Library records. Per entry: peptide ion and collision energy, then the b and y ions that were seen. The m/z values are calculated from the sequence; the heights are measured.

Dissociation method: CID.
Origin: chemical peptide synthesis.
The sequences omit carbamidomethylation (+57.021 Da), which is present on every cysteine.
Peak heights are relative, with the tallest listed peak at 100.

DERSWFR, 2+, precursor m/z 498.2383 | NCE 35
m/z = 821.358; y = 3.0; label = b(6) / m/z = 674.289; y = 1.0; label = b(5) / m/z = 595.299; y = 3.0; label = y(4)
m/z = 440.725; y = 100.0; label = y(6)(2+) / m/z = 411.182; y = 1.0; label = b(6)(2+) / m/z = 376.204; y = 12.0; label = y(5)(2+)
m/z = 322.187; y = 1.0; label = y(2) / m/z = 244.609; y = 1.0; label = b(4)(2+) / m/z = 175.119; y = 2.0; label = y(1)

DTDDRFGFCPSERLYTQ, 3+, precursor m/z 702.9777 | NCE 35
m/z = 1153.531; y = 1.0; label = y(9) / m/z = 1114.426; y = 15.0; label = b(9) / m/z = 996.449; y = 1.0; label = y(16)(2+)
m/z = 993.500; y = 37.0; label = y(8) / m/z = 980.928; y = 85.0; label = b(16)(2+) / m/z = 954.395; y = 14.0; label = b(8)
m/z = 945.926; y = 19.0; label = y(15)(2+) / m/z = 930.404; y = 100.0; label = b(15)(2+) / m/z = 896.447; y = 5.0; label = y(7)
m/z = 888.412; y = 7.0; label = y(14)(2+) / m/z = 848.873; y = 17.0; label = b(14)(2+) / m/z = 830.899; y = 3.0; label = y(13)(2+)
m/z = 809.415; y = 3.0; label = y(6) / m/z = 807.327; y = 5.0; label = b(7) / m/z = 792.331; y = 8.0; label = b(13)(2+)
m/z = 752.848; y = 4.0; label = y(12)(2+) / m/z = 750.305; y = 3.0; label = b(6) / m/z = 714.280; y = 3.0; label = b(12)(2+)
m/z = 680.373; y = 7.0; label = y(5) / m/z = 679.314; y = 4.0; label = y(11)(2+) / m/z = 650.803; y = 6.0; label = y(10)(2+)
m/z = 649.759; y = 4.0; label = b(11)(2+) / m/z = 606.243; y = 4.0; label = b(10)(2+) / m/z = 603.237; y = 5.0; label = b(5)
m/z = 577.269; y = 16.0; label = y(9)(2+) / m/z = 557.717; y = 34.0; label = b(9)(2+) / m/z = 524.271; y = 2.0; label = y(4)
m/z = 497.254; y = 36.0; label = y(8)(2+) / m/z = 477.701; y = 5.0; label = b(8)(2+) / m/z = 411.187; y = 4.0; label = y(3)
m/z = 248.124; y = 7.0; label = y(2)

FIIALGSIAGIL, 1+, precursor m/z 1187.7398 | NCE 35
m/z = 1056.645; y = 100.0; label = b(11) / m/z = 943.561; y = 34.0; label = b(10) / m/z = 927.587; y = 2.0; label = y(10)
m/z = 886.540; y = 7.0; label = b(9) / m/z = 815.503; y = 6.0; label = b(8) / m/z = 814.503; y = 2.0; label = y(9)
m/z = 743.466; y = 3.0; label = y(8) / m/z = 702.419; y = 3.0; label = b(7) / m/z = 630.382; y = 2.0; label = y(7)
m/z = 615.386; y = 2.0; label = b(6) / m/z = 558.365; y = 1.0; label = b(5)

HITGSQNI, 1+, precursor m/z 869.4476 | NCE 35
m/z = 738.353; y = 79.0; label = b(7) / m/z = 732.389; y = 19.0; label = y(7) / m/z = 624.310; y = 55.0; label = b(6)
m/z = 619.305; y = 100.0; label = y(6) / m/z = 496.251; y = 12.0; label = b(5) / m/z = 461.235; y = 9.0; label = y(4)
m/z = 409.219; y = 9.0; label = b(4) / m/z = 374.203; y = 17.0; label = y(3) / m/z = 352.198; y = 7.0; label = b(3)
m/z = 251.150; y = 5.0; label = b(2)

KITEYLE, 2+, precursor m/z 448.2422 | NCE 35
m/z = 748.424; y = 100.0; label = b(6) / m/z = 654.298; y = 7.0; label = y(5) / m/z = 635.340; y = 23.0; label = b(5)
m/z = 553.250; y = 7.0; label = y(4) / m/z = 472.277; y = 14.0; label = b(4) / m/z = 424.208; y = 12.0; label = y(3)
m/z = 374.716; y = 7.0; label = b(6)(2+) / m/z = 343.234; y = 7.0; label = b(3) / m/z = 261.145; y = 13.0; label = y(2)
m/z = 242.186; y = 4.0; label = b(2) / m/z = 148.060; y = 31.0; label = y(1)

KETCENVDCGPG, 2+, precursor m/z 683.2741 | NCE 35
m/z = 1193.456; y = 69.0; label = b(10) / m/z = 1136.435; y = 51.0; label = b(9) / m/z = 1108.403; y = 8.0; label = y(10)
m/z = 1007.356; y = 8.0; label = y(9) / m/z = 976.404; y = 49.0; label = b(8) / m/z = 861.377; y = 100.0; label = b(7)
m/z = 847.325; y = 9.0; label = y(8) / m/z = 762.309; y = 18.0; label = b(6) / m/z = 718.282; y = 20.0; label = y(7)
m/z = 648.266; y = 25.0; label = b(5) / m/z = 645.758; y = 14.0; label = b(11)(2+) / m/z = 604.240; y = 19.0; label = y(6)
m/z = 597.232; y = 7.0; label = b(10)(2+) / m/z = 568.721; y = 2.0; label = b(9)(2+) / m/z = 519.223; y = 8.0; label = b(4)
m/z = 505.171; y = 62.0; label = y(5) / m/z = 488.706; y = 2.0; label = b(8)(2+) / m/z = 390.144; y = 24.0; label = y(4)
m/z = 359.193; y = 4.0; label = b(3) / m/z = 258.145; y = 3.0; label = b(2) / m/z = 230.114; y = 19.0; label = y(3)

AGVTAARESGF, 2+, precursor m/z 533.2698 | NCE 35
m/z = 994.495; y = 1.0; label = y(10) / m/z = 937.474; y = 3.0; label = y(9) / m/z = 900.453; y = 31.0; label = b(10)
m/z = 843.432; y = 54.0; label = b(9) / m/z = 838.405; y = 85.0; label = y(8) / m/z = 756.400; y = 25.0; label = b(8)
m/z = 737.358; y = 64.0; label = y(7) / m/z = 666.321; y = 100.0; label = y(6) / m/z = 627.357; y = 20.0; label = b(7)
m/z = 595.283; y = 34.0; label = y(5) / m/z = 497.751; y = 9.0; label = y(10)(2+) / m/z = 471.256; y = 15.0; label = b(6)
m/z = 469.241; y = 33.0; label = y(9)(2+) / m/z = 450.730; y = 17.0; label = b(10)(2+) / m/z = 439.182; y = 10.0; label = y(4)
m/z = 422.220; y = 9.0; label = b(9)(2+) / m/z = 419.706; y = 15.0; label = y(8)(2+) / m/z = 400.219; y = 29.0; label = b(5)
m/z = 378.704; y = 1.0; label = b(8)(2+) / m/z = 369.182; y = 5.0; label = y(7)(2+) / m/z = 329.182; y = 20.0; label = b(4)
m/z = 310.140; y = 11.0; label = y(3) / m/z = 298.145; y = 1.0; label = y(5)(2+) / m/z = 228.134; y = 13.0; label = b(3)
m/z = 223.108; y = 26.0; label = y(2) / m/z = 166.086; y = 10.0; label = y(1)

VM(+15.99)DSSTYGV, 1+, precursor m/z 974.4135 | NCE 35
m/z = 875.345; y = 8.0; label = y(8) / m/z = 857.335; y = 34.0; label = b(8) / m/z = 800.313; y = 100.0; label = b(7)
m/z = 728.310; y = 10.0; label = y(7) / m/z = 637.250; y = 21.0; label = b(6) / m/z = 613.283; y = 5.0; label = y(6)
m/z = 536.202; y = 11.0; label = b(5) / m/z = 526.251; y = 2.0; label = y(5) / m/z = 449.170; y = 9.0; label = b(4)
m/z = 439.219; y = 2.0; label = y(4) / m/z = 362.138; y = 7.0; label = b(3)

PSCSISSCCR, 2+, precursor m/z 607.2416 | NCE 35
m/z = 1116.423; y = 12.0; label = y(9) / m/z = 1039.364; y = 4.0; label = b(9) / m/z = 1029.391; y = 26.0; label = y(8)
m/z = 869.360; y = 39.0; label = y(7) / m/z = 782.328; y = 22.0; label = y(6) / m/z = 719.303; y = 2.0; label = b(7)
m/z = 669.244; y = 100.0; label = y(5) / m/z = 632.271; y = 5.0; label = b(6) / m/z = 582.212; y = 40.0; label = y(4)
m/z = 558.715; y = 12.0; label = y(9)(2+) / m/z = 545.239; y = 21.0; label = b(5) / m/z = 515.199; y = 19.0; label = y(8)(2+)
m/z = 495.180; y = 10.0; label = y(3) / m/z = 432.155; y = 10.0; label = b(4) / m/z = 345.123; y = 8.0; label = b(3)
m/z = 335.150; y = 8.0; label = y(2) / m/z = 185.092; y = 3.0; label = b(2) / m/z = 175.119; y = 2.0; label = y(1)